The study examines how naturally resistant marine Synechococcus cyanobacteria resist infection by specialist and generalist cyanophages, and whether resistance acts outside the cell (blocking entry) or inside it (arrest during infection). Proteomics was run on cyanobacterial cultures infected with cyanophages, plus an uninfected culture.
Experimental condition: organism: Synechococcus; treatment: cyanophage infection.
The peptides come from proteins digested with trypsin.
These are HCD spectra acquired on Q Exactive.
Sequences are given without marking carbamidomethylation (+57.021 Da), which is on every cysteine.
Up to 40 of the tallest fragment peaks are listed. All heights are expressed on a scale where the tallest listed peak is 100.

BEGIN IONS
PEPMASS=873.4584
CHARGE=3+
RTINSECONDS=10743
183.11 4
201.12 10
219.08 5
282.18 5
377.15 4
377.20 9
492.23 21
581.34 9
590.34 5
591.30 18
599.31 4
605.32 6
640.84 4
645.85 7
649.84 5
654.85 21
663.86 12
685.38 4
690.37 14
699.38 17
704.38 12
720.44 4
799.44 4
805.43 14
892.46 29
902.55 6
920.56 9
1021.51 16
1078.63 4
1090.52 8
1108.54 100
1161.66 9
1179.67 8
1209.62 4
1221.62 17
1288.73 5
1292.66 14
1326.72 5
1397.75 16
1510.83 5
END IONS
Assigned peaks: 377.20 (y_3), 492.23 (y_4), 591.30 (y_5), 704.38 (y_6), 805.43 (y_7), 892.46 (y_8), 1021.51 (y_9), 1108.54 (y_10), 1221.62 (y_11), 1292.66 (y_12), 1209.62 (y_23^2+), 201.12 (b_2), 720.44 (b_7), 920.56 (b_9), 1078.63 (b_11), 1179.67 (b_12), 590.34 (b_12^2+), 1326.72 (b_13), 663.86 (b_13^2+), 1397.75 (b_14), 699.38 (b_14^2+), 1510.83 (b_15), 799.44 (b_16^2+), 1090.52 (y_10-H2O), 183.11 (b_2-H2O), 282.18 (b_3-H2O), 902.55 (b_9-H2O), 1161.66 (b_12-H2O), 581.34 (b_12-H2O^2+), 654.85 (b_13-H2O^2+), 690.37 (b_14-H2O^2+), 219.08 (int(M(ox)A)), 377.15 (int(GTM(ox)A))
Candidate: VTVGILHSLTGTM(ox)AISESTLVDTEK, confident
Mods: oxidation on M13 | Elemental formula: C112H192N28O41S | Share of listed intensity explained: 93% | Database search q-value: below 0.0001 | Residues whose order the peaks leave open: V1-T2, V3-H7, S8-L9, T10-G11, T23-K25